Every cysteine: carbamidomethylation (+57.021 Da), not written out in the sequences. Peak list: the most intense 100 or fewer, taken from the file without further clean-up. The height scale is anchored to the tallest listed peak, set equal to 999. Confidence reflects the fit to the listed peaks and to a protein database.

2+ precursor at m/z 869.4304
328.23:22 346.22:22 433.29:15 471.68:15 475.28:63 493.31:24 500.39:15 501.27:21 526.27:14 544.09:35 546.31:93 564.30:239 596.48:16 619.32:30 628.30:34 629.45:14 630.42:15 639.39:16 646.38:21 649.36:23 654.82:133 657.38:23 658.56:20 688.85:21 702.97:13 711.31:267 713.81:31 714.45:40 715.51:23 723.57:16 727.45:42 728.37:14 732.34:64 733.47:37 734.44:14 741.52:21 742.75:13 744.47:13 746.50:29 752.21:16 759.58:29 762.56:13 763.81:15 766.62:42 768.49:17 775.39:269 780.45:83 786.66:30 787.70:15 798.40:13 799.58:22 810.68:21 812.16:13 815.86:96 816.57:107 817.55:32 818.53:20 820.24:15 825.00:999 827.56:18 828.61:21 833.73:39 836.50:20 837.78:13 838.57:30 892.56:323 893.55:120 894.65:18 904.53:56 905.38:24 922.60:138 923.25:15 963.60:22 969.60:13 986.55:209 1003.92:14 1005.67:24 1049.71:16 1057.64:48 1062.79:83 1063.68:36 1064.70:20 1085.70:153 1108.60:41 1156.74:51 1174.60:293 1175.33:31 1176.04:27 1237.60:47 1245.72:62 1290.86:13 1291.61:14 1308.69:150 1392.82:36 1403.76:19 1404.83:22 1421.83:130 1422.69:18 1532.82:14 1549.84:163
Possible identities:
- MLTFAPNFGEEALQVA: near certain, 99%
Monoisotopic mass: 1736.8444 Da | Precursor mass error: +1.1 ppm | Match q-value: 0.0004 | From protein: Pyruvate dehydrogenase E1 component subunit alpha (pdhA, Q601D7) | Neutral mass: 1736.846 Da | Specificity: one end was not made by the enzyme | Order not fixed by the main ion series: M1-T3, P6-N7, V15-A16
Assignments: 501.27 is y5+ | 759.58 is y7+ | 816.57 is y8+ | 963.60 is y9+ | 1174.60 is y11+ | 1245.72 is y12+ | 1392.82 is y13+ | 346.22 is b3+ | 493.31 is b4+ | 564.30 is b5+ | 775.39 is b7+ | 922.60 is b8+ | 1108.60 is b10+ | 1237.60 is b11+ | 1308.69 is b12+ | 1421.83 is b13+ | 1549.84 is b14+ | 741.52 is y7-H2O+ | 799.58 is y8-NH3+ | 1156.74 is y11-H2O+ | 328.23 is b3-H2O+ | 475.28 is b4-H2O+ | 546.31 is b5-H2O+ | 904.53 is b8-H2O+ | 1404.83 is b13-NH3+ | 817.55 is y8+ isotope | 1422.69 is b13+ isotope

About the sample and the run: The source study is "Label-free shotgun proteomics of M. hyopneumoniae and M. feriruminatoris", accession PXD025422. Species in the dataset: Mesomycoplasma hyopneumoniae 232 and Mycoplasma feriruminatoris. Proteolysis was carried out with trypsin. Acquisition details: instrument LTQ Orbitrap Velos, fragmentation CID. Fragments were measured at unit resolution, so match them within 0.5 m/z.